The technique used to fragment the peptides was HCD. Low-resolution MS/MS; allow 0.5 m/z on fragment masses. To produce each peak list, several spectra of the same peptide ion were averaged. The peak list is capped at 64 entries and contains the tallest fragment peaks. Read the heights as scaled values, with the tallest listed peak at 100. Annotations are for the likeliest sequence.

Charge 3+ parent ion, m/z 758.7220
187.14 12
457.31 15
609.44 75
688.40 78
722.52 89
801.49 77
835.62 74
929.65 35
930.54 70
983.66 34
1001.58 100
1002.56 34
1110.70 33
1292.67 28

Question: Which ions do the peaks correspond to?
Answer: [(609.44, "y5"), (722.52, "y6"), (835.62, "y7"), (1110.70, "y9"), (688.40, "b6"), (801.49, "b7"), (930.54, "b8"), (1001.58, "b9"), (1292.67, "b11")]

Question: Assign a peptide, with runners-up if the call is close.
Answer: RNTSNDIEAYQFLITLYGR
Match confidence: 99%
Next best: -

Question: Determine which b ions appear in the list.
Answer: b6, b7, b8, b9 and b11.

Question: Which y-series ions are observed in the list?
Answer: y5, y6, y7 and y9.